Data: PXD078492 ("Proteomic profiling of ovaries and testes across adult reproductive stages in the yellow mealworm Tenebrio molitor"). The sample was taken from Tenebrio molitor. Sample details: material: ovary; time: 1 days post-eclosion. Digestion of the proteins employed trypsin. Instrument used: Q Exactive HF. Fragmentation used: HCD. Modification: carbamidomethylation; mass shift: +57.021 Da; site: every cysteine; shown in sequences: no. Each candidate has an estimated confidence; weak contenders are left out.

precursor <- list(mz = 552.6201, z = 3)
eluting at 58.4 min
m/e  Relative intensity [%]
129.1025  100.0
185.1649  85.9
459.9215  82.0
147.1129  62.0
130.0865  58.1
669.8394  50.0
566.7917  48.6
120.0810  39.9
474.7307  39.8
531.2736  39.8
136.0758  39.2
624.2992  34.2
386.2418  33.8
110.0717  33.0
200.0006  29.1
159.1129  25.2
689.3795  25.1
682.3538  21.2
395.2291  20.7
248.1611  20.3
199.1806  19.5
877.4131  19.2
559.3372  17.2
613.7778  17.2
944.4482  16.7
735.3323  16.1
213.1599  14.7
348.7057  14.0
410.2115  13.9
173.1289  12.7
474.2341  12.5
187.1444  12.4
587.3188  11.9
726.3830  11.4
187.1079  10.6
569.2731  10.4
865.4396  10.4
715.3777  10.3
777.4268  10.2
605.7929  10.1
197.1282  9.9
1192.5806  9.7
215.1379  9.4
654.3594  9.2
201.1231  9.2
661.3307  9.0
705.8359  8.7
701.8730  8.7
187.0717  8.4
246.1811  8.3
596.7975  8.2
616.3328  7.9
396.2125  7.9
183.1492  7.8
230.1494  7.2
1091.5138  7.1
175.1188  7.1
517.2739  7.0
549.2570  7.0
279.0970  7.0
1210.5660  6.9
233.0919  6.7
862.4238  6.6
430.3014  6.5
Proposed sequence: YDPREEGLHELAVK
Estimated confidence: near certain
Chemical formula: C73H114N20O24
Calculated mass: 1654.8315 Da
Matched intensity: 39%
Bonds covered: 7 of 13
From protein: Calponin-homology (CH) domain-containing protein (GEV33_006062, A0A8J6HDC3)
Residues: 1699-1712
Protein's organism: Tenebrio molitor
Residues the ladder does not order: Y1-D2, P3-L8
Interpreted peaks: y1 (147.11) | y2 (246.18) | y3++ (159.11) | y4 (430.30) | y5 (559.34) | y6++ (348.71) | y12++ (689.38) | y12+++ (459.92) | b2 (279.10) | b9++ (549.26) | b10++ (613.78) | b12++ (705.84) | y1-H2O (129.10) | y1-NH3 (130.09) | PREEGL internal (682.35) | immonium H (110.07) | immonium Y (136.08)